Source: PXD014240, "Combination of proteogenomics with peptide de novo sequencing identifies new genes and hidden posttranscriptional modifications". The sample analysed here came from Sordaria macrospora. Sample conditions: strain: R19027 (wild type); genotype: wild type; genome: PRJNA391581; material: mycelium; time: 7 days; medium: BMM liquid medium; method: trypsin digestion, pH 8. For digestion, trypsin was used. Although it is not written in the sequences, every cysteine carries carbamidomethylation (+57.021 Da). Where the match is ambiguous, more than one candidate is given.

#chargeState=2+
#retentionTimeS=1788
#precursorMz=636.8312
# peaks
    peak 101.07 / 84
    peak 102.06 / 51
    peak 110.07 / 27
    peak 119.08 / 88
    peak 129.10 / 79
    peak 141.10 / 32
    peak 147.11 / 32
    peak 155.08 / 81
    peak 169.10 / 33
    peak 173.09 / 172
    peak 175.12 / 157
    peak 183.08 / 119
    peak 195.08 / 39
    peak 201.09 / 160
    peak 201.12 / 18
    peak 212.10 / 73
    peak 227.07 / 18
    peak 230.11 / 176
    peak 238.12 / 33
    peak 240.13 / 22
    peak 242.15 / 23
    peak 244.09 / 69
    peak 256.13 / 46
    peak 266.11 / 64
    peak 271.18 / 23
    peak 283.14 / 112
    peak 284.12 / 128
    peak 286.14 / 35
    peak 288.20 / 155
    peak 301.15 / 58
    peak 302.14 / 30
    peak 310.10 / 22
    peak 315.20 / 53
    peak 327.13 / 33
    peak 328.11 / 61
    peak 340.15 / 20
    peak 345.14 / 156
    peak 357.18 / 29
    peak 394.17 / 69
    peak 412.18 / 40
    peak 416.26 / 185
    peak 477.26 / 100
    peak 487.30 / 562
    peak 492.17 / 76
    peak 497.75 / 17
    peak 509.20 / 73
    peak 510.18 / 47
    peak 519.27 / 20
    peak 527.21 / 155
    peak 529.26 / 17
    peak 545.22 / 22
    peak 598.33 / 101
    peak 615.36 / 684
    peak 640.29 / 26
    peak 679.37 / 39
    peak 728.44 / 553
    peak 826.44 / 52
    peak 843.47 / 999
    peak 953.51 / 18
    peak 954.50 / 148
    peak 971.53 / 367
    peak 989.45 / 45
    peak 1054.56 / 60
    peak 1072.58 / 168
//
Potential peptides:
1. EATQDLQAQLR 0.99
PTMs: none; Error: +0.7 ppm; Matched intensity: 82%; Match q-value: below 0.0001; Precursor neutral mass: 1271.648 Da; Residues whose order the peaks leave open: E1-A2
Annotation: y1 at 175.12 | y2 at 288.20 | y3 at 416.26 | y4 at 487.30 | y5 at 615.36 | y6 at 728.44 | y7 at 843.47 | y8 at 971.53 | y9 at 1072.58 | b2 at 201.09 | b3 at 302.14 | b5 at 545.22 | y2-NH3 at 271.18 | y5-NH3 at 598.33 | y7-NH3 at 826.44 | y8-NH3 at 954.50 | y8-H2O(2+) at 477.26 | y9-H2O at 1054.56 | b2-H2O at 183.08 | b3-H2O at 284.12 | b4-H2O at 412.18 | b5-H2O at 527.21 | b6-H2O at 640.29 | a1 at 102.06 | a2 at 173.09 | int. TQ-H2O at 212.10 | int. TQ at 230.11 | int. LQ at 242.15 | int. QD at 244.09 | int. ATQ-H2O at 283.14 | int. ATQ at 301.15 | int. TQD-H2O at 327.13 | int. TQD at 345.14 | int. QDL at 357.18